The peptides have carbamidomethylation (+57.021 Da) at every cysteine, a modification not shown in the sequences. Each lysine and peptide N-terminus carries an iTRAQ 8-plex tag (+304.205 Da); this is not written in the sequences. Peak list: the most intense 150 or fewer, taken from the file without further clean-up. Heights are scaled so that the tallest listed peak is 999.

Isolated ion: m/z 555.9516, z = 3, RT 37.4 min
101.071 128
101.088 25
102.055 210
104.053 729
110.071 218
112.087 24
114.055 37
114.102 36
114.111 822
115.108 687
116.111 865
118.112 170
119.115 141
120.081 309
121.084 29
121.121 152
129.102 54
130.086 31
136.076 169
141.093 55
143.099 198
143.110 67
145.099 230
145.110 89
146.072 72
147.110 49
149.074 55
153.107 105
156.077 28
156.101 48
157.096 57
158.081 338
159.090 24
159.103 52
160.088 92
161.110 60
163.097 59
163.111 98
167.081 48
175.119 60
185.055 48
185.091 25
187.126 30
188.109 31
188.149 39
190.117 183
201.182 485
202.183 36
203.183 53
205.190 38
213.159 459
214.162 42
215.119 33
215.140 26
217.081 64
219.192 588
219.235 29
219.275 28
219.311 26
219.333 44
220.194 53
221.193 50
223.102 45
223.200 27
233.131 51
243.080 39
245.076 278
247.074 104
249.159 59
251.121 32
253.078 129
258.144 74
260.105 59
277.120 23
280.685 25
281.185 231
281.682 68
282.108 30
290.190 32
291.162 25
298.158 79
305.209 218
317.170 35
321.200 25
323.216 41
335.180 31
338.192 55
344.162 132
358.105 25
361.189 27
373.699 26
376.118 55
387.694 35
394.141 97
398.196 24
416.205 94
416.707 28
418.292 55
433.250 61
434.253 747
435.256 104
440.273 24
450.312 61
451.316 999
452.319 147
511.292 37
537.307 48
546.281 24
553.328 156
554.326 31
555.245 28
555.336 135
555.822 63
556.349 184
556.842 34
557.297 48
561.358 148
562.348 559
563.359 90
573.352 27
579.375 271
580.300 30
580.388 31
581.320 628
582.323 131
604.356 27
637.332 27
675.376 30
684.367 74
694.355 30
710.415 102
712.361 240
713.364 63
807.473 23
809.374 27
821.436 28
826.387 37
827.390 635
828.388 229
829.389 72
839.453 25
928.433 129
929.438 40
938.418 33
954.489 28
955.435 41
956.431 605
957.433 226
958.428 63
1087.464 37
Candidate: EFMDEMQK
Probability correct: 99%
Next best: -
Chemical formula: C58[13C]14H116N16[15N]2O22S2 | Theoretical neutral mass: 1664.8363 Da | Error: -2.0 ppm | Bonds covered: 7 of 7 | Stretches of unproven order: none
Fragment matches: [(101.071, "Q immonium"), (102.055, "E immonium"), (104.053, "M immonium"), (114.102, "reporter ion"), (114.111, "reporter ion"), (115.108, "reporter ion"), (116.111, "reporter ion"), (118.112, "reporter ion"), (119.115, "reporter ion"), (121.121, "reporter ion"), (217.081, "DE-CO internal"), (245.076, "DE internal"), (247.074, "MD internal"), (260.105, "MQ internal"), (290.190, "y_2++"), (305.209, "intact tag"), (358.105, "MDE-H2O internal"), (376.118, "MDE internal"), (394.141, "FMD internal"), (434.253, "b_1"), (435.256, "b_1 isotope"), (451.316, "y_1"), (452.319, "y_1 isotope"), (553.328, "a_2"), (562.348, "y_2-NH3"), (579.375, "y_2"), (581.320, "b_2"), (582.323, "b_2 isotope"), (684.367, "a_3"), (694.355, "b_3-H2O"), (710.415, "y_3"), (712.361, "b_3"), (713.364, "b_3 isotope"), (809.374, "b_4-H2O"), (827.390, "b_4"), (828.388, "b_4 isotope"), (829.389, "b_4 2nd isotope"), (839.453, "y_4"), (928.433, "a_5"), (929.438, "a_5 isotope"), (938.418, "b_5-H2O"), (954.489, "y_5"), (956.431, "b_5"), (957.433, "b_5 isotope"), (958.428, "b_5 2nd isotope"), (1087.464, "b_6")]

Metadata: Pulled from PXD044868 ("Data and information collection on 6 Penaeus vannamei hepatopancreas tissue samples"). Organism of origin: Penaeus vannamei. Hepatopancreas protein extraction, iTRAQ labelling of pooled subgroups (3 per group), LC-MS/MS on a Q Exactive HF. Experimental condition: material: hepatopancreas; treatment: white spot syndrome virus infection; time: 12 h post infection. The digestion used trypsin. MS used: Q Exactive HF.